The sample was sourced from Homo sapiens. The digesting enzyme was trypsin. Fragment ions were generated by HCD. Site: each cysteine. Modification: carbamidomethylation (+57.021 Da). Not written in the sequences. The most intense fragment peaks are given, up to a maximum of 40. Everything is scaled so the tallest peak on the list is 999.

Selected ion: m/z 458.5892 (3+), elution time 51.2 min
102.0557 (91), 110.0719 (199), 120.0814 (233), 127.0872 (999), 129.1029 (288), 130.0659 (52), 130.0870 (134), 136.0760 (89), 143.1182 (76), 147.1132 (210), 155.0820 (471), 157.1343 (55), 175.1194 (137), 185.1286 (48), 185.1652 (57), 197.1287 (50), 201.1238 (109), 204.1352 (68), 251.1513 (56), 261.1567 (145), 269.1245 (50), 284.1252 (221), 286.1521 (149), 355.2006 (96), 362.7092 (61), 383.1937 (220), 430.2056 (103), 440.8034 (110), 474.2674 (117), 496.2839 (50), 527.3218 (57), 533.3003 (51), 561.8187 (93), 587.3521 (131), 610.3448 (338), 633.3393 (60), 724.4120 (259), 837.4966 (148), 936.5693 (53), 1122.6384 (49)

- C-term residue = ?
  K, lysine.

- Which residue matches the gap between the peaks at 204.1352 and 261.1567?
  A difference of 57.0215 is observed; it matches glycine (G), residue mass 57.0215.

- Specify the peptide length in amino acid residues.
  The peptide has 14 residues.

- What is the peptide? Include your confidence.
  GPPGEVIHLNVGGK
P(correct): 99%
Runners-up: none

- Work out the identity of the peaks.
  imm(E) (102.06); imm(H) (110.07); a2 (127.09); y1-H2O (129.10); y1-NH3 (130.09); y1 (147.11); b2 (155.08); y2 (204.14); internal-IH (251.15); y3 (261.16); internal-PGE (284.13); y7 2+ (362.71); internal-PGEV (383.19); y5 (474.27); y11 2+ (561.82); y6 (587.35); y12 2+ (610.34); internal-PGEVIH (633.34); y7 (724.41); y8 (837.50); y9 (936.57); y11 (1122.64)

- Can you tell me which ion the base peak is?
  That peak, m/z 127.0872, is a2: the first 2 residues (GP), charge 1+, minus CO.

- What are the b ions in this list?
  b2.

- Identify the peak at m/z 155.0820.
  The m/z 155.0820 peak is b2, meaning the first 2 residues (GP), charge 1+.

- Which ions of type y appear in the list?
  y1, y2, y3, y5, y6, y7, y8, y9, y11 and y12.